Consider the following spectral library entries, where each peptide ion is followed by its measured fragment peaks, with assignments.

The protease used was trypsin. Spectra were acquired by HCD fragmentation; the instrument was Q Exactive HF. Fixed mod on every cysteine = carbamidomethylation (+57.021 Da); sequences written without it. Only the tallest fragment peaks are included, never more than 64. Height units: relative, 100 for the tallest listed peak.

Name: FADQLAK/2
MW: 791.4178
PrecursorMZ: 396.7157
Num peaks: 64
101.07 1 immonium Q
103.05 4
120.08 100 immonium F
127.09 1
129.07 1
129.10 17 y1-H2O
130.09 10 y1-NH3
136.08 4
139.09 2
147.11 16 y1
155.08 1
157.13 4 LA-CO internal
167.08 7
173.13 7
175.12 3
183.11 1
185.09 4
185.13 2 LA internal
185.16 12
186.09 2
187.14 6
191.12 23 a2
197.13 1
201.12 2 y2-NH3
209.02 8
213.16 3
217.14 2
218.15 9 y2
219.11 8 b2
235.11 1
244.09 9 DQ internal
244.17 11
246.18 2
258.09 2
283.14 2
286.09 2
302.08 4
315.13 6 ADQ internal
331.23 7 y3
333.21 4
357.17 7 DQL internal
357.69 17
365.23 2
368.90 4
419.61 1
428.21 5 ADQL internal
442.27 2 y4-NH3
446.30 5
455.19 1
459.29 4 y4
488.29 4
489.30 4
499.25 1
503.32 11
504.26 1
545.36 5
560.30 2
574.32 24 y5
594.33 2
602.39 4
607.35 2
617.33 15
645.36 30 y6
656.40 3
Estimated confidence: 99%

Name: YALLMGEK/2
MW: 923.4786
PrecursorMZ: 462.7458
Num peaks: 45
107.56 3
113.08 3
120.08 54
129.10 27 y1-H2O
130.09 23 y1-NH3
136.06 5
136.08 100 immonium Y
147.11 36 y1
173.13 17
199.18 5
200.14 5
201.12 15
204.13 4
207.11 50 a2
209.79 19
209.81 8
209.83 5
219.15 20
231.81 3
233.16 16
235.11 26 b2
244.17 23
260.09 5
288.14 6
299.17 3
302.08 8
302.11 4
302.28 5
310.17 15
333.18 17 y3
351.20 5
417.21 5
423.26 6
434.24 5
445.21 6
528.77 5
543.78 6
550.79 5
577.30 20 y5
587.34 19
594.30 24
600.30 6
609.31 18
690.39 32 y6
761.43 26 y7
Estimated confidence: 98%

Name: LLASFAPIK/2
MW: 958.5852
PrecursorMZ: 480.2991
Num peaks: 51
101.33 2
120.08 38 immonium F
129.10 9 y1-H2O
130.09 2 y1-NH3
136.08 2
145.28 2
147.11 14 y1
183.15 3 PI-CO internal
191.12 3
199.18 100 a2
201.12 12
208.88 19
211.14 3 PI internal
226.00 8
227.18 38 b2
229.12 3
229.15 4
233.16 35
240.13 2
257.65 2
260.20 2 y2
261.16 11
279.97 53
288.13 3 ASF-H2O internal
294.18 3
302.07 2
302.10 8
306.15 3 ASF internal
306.63 2
351.20 3
357.25 53 y3
377.18 3 ASFA internal
428.29 11 y4
434.24 2
447.02 2
474.24 2
498.24 2
575.35 7 y5
587.32 2
625.33 3
627.27 2
634.32 22
635.35 16
662.39 22 y6
698.32 28
715.42 3 y7-H2O
733.42 92 y7
781.39 9
845.38 14
846.52 16
892.50 2
Estimated confidence: 99%

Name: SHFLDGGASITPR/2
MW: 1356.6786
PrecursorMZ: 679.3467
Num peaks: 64
110.07 5 immonium H
112.09 1 immonium R-NH3
114.17 1
120.08 2 immonium F
125.95 2
126.14 1
129.07 2 GA internal
129.10 11
136.08 3
147.08 2
147.11 2
157.10 3
166.06 2
167.09 2
173.13 2
175.12 5 y1
185.16 1
186.12 1
195.09 3
197.10 11 a2
208.07 16
225.07 2
225.10 100 b2
225.12 2
228.13 1
240.13 3
244.09 11
255.15 2 y2-NH3
258.14 3
272.17 7 y2
302.09 13
315.17 7
339.20 5
343.16 6 LDGG internal
354.16 3 b3-H2O
372.17 55 b3
373.22 6 y3
384.64 1
414.23 2
426.21 2
485.25 8 b4
573.33 3 y5
600.28 10 b5
601.84 3
631.35 2
635.83 9 y12²⁺
646.38 3
652.82 8
657.31 2
670.34 3 precursor-H2O²⁺
701.40 3 y7
755.36 2
758.42 26 y8
860.41 2
873.44 28 y9
917.43 18
985.57 2
986.52 39 y10
996.51 2
1002.55 7
1016.50 11
1089.56 2
1115.57 2
1133.60 53 y11
Estimated confidence: 99%